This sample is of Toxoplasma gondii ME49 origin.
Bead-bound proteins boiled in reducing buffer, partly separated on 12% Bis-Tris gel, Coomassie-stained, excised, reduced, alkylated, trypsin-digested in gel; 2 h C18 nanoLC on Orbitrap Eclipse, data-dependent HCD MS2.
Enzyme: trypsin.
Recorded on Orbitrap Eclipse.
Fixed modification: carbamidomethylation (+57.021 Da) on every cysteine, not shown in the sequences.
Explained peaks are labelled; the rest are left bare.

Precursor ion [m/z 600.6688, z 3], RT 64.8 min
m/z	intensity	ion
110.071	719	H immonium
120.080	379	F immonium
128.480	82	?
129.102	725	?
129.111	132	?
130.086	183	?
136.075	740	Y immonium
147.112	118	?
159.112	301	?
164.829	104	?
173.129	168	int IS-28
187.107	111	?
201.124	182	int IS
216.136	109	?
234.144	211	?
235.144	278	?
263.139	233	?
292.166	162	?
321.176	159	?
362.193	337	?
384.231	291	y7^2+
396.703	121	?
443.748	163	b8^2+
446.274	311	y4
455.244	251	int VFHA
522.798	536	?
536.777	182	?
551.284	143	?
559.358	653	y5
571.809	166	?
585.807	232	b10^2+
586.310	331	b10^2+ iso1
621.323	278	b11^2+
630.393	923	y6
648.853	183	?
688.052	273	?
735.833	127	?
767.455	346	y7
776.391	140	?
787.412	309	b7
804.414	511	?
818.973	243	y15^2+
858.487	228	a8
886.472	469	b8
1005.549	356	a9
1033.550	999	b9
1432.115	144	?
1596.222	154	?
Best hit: YAERPIGVFHALAISR (90%)
Elemental formula: C83H130N24O21; Bond coverage: 7 of 15; Source protein: Arginine decarboxylase (TGME49_280700, A0A125YK43); Residues the ladder does not order: A2-G7, A13-R16